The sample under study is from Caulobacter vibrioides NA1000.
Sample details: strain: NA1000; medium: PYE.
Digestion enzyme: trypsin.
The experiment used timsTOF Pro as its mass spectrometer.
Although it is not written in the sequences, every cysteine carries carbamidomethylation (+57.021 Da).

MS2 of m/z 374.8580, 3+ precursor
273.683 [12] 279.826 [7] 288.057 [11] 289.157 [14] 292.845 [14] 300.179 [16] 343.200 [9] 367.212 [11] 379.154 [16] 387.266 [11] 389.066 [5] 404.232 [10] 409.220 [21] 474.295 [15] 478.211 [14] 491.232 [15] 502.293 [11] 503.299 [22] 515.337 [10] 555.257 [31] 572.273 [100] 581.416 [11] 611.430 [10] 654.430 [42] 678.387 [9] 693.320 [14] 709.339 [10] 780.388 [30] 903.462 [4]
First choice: TQIAHYFSR
Assignment confidence: 0.90
Error: -8.6 ppm; Share of listed intensity explained: 40%; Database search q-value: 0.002; Protein match: Phosphoribosyl-AMP cyclohydrolase (hisI, B8GZS0); Location: 60-68; Observed mass: 1121.552 Da; Cleavage: one end was not made by the enzyme
Explained peaks:
- y3 +FSR, 409.220
- y4 +Y, 572.273
- y5 +H, 709.339
- y6 +A, 780.388
- b3 +TQI, 343.200
- y4-NH3, 555.257